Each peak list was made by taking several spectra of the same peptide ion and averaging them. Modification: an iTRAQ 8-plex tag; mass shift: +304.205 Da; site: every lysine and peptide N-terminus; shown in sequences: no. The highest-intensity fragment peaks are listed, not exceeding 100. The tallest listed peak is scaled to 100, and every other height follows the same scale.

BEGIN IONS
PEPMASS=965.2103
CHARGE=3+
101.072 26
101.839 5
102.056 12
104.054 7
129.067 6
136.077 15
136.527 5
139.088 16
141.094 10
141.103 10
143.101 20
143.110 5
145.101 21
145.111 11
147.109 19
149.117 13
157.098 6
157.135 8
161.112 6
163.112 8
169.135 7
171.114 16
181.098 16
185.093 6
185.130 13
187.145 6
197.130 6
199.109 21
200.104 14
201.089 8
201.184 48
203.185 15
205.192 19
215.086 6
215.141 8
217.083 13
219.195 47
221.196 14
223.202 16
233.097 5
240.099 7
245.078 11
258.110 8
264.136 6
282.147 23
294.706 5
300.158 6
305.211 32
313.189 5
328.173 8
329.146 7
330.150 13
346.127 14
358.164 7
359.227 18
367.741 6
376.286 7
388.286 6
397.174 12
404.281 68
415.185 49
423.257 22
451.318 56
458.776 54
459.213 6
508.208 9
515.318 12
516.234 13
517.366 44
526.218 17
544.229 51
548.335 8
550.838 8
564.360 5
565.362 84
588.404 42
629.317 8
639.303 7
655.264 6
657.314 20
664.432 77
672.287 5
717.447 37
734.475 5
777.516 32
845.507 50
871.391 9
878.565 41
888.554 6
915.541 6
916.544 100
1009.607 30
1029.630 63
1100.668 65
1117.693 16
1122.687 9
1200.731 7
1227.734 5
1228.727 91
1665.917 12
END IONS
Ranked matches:
1. VLAEQALAQPTTDELMTLVNK, confident
PTMs: only the fixed ones
Calculated mass: 2892.6092 Da
Explained intensity: 68%
Cleavages seen: 16 of 20
Protein: Phosphoenolpyruvate-protein phosphotransferase (ptsI, P08839)
Protein positions: 547-567
Protein's organism: Escherichia coli
Order taken from the database: P10-E14
Ion assignments: 916.54 (b6); 1228.73 (b9); 565.36 (y2); 664.43 (y3); 404.28 (b1); 1100.67 (b8); 1029.63 (b7); 451.32 (y1); 544.23 (PTTDE internal); 845.51 (b5); 415.19 (PTTD internal); 517.37 (b2); 588.40 (b3); 878.57 (y5); 717.45 (b4); 777.52 (y4); 305.21 (whole tag); 1009.61 (y6); 101.07 (immonium Q); 282.15 (PTT-18 internal); 199.11 (PT internal); 657.31 (PTTDEL internal); 171.11 (PT-28 internal); 181.10 (PT-18 internal); 346.13 (TDE internal); 200.10 (QA internal); 185.13 (LA internal); 217.08 (TD internal); 1665.92 (y12); 102.06 (immonium E); 245.08 (DE internal); 1122.69 (y7); 157.14 (LA-28 internal); 215.14 (TL internal); 201.09 (AE internal); 548.34 (y2-17); 258.11 (EQ internal); 329.15 (AEQ internal); 358.16 (DEL internal); 376.29 (a1); 104.05 (immonium M); 240.10 (EQ-18 internal); 1200.73 (a9); 300.16 (PTT internal); 888.55 (a6); 459.21 (TDEL internal); 187.15 (TL-28 internal); 215.09 (MT-18 internal); 197.13 (TL-18 internal); 313.19 (QAL internal); 233.10 (MT internal)

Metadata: organism=Escherichia coli. Fragmentation used: HCD.